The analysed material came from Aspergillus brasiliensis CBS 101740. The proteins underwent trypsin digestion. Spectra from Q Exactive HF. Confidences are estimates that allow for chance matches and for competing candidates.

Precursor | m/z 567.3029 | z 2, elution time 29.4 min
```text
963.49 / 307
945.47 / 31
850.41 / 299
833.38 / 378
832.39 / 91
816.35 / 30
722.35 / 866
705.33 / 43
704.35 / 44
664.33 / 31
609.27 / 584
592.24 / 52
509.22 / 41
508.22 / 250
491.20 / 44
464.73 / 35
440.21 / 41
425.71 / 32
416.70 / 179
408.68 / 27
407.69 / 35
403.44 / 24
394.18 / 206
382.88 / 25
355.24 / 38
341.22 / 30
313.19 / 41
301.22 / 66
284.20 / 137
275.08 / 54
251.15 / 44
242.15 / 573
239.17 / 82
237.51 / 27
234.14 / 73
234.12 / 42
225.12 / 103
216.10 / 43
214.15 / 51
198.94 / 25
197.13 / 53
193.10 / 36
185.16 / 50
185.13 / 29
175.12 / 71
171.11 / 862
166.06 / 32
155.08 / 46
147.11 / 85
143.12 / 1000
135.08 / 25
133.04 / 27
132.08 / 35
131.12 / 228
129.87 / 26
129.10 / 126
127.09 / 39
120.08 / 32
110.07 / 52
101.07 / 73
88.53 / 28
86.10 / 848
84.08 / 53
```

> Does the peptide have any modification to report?
Yes. On the peptide: carbamidomethylation on C8.

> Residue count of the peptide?
The peptide has 10 residues.

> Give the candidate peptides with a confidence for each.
{"AVLQLTNC[+57.0215]SK": "99%"}

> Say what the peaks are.
ion	m/z
K-NH3 immonium	84.08
L/I immonium	86.10
Q immonium	101.07
y1-H2O	129.10
C(cam) immonium	133.04
a2	143.12
y1	147.11
b2	171.11
internal LQ-CO	214.15
internal TN	216.10
y2	234.14
internal LQ	242.15
internal NC[+57.0215]	275.08
b3	284.20
internal VLQ	341.22
internal LQL	355.24
y3	394.18
y7-H2O^2	416.70
y7^2	425.71
y4-NH3	491.20
y4	508.22
y5-NH3	592.24
y5	609.27
y6-H2O	704.35
y6	722.35
y7-H2O	832.39
y7-NH3	833.38
y7	850.41
y8-H2O	945.47
y8	963.49

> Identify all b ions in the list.
b2 and b3.

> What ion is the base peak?
m/z 143.12 corresponds to a2, i.e. the first 2 residues (AV), charge 1+, minus CO.